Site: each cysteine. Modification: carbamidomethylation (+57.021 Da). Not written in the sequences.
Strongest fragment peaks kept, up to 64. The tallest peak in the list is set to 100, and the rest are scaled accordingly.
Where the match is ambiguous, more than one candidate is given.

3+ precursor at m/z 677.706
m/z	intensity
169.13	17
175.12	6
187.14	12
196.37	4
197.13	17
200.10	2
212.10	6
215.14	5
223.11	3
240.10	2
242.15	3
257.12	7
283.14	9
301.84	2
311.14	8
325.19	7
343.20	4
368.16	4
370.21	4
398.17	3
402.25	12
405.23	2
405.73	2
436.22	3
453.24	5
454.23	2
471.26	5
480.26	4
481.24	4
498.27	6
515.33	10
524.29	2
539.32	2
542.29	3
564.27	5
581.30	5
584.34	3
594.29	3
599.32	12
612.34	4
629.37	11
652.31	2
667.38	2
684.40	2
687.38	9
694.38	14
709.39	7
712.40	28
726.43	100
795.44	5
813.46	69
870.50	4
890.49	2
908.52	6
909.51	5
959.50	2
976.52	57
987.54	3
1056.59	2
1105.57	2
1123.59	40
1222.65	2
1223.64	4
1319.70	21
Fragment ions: 175.12 [y1 +R], 402.25 [y4 +GGL], 515.33 [y5 +L], 629.37 [y6 +N], 726.43 [y7 +P], 813.46 [y8 +S], 976.52 [y9 +Y], 1123.59 [y10 +F], 1222.65 [y11 +V], 1319.70 [y12 +P], 215.14 [b2 +TL], 343.20 [b3 +Q], 471.26 [b4 +Q], 542.29 [b5 +A], 599.32 [b6 +G], 712.40 [b7 +I], 908.52 [b9 +PV], 612.34 [y6-NH3], 709.39 [y7-NH3], 795.44 [y8-H2O], 959.50 [y9-NH3], 1105.57 [y10-H2O], 197.13 [b2-H2O], 325.19 [b3-H2O], 453.24 [b4-H2O], 454.23 [b4-NH3], 524.29 [b5-H2O], 581.30 [b6-H2O], 694.38 [b7-H2O], 187.14 [a2], 200.10 [int QA], 212.10 [int PN], 242.15 [int LQ], 257.12 [int QQ], 283.14 [int FY-CO], 311.14 [int FY], 370.21 [int LQQ], 398.17 [int FYS], 594.29 [int PVFYS]
Possible sequences:
  TLQQAGIPVFYSPNLGGLR 99%
Modified residues: none
Chemical formula: C93H147N25O26
Intensity explained: 84%
Backbone bonds with an ion: 15 of 18

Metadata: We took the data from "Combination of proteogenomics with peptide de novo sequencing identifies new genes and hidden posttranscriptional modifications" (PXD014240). The sample was obtained from Sordaria macrospora. Sample conditions: strain: R19027 (wild type); genotype: wild type; genome: PRJNA391581; material: mycelium; time: 7 days; medium: BMM liquid medium; method: trypsin digestion, pH 8. Proteins were digested with trypsin.